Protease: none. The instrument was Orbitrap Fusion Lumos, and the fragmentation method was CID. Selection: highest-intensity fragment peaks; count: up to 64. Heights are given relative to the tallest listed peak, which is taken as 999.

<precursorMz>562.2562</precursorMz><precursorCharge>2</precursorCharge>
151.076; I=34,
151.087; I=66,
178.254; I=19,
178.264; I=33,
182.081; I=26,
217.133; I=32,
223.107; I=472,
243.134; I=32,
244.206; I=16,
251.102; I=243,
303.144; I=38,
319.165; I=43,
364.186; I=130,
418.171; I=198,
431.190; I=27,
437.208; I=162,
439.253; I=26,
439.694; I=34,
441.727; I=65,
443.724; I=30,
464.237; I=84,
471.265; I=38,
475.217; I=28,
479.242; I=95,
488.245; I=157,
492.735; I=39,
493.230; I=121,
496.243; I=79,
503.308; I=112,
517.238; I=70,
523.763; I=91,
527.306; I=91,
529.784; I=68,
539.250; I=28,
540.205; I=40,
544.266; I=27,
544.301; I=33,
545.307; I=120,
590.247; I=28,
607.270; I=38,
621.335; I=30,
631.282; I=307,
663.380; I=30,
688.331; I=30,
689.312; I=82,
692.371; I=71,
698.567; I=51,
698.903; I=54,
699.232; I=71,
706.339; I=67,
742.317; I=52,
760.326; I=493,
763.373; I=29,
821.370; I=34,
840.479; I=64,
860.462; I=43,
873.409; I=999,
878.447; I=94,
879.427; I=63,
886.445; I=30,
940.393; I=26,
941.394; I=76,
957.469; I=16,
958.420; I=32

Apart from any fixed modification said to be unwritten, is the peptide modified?
Modifications to report: none.

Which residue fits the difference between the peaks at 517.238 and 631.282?
The separation is 114.044, consistent with asparagine (N) at residue mass 114.043.

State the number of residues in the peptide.
Length: 9 residues.

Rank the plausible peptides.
{"SYLENVDHF": "secure, 99%"}

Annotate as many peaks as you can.
303.14: y2, 418.17: y3, 517.24: y4, 631.28: y5, 760.33: y6, 873.41: y7, 437.21: y7++, 251.10: b2, 364.19: b3, 493.23: b4, 607.27: b5, 706.34: b6, 821.37: b7, 958.42: b8, 742.32: y6-H2O, 475.22: b4-H2O, 590.25: b5-NH3, 688.33: b6-H2O, 689.31: b6-NH3, 941.39: b8-NH3, 223.11: a2, 243.13: internal LE
Likely interfering peptide: FPGEAERVAF [z=2] - 431.19: b4, 621.34: y5, 692.37: y6, 886.45: b8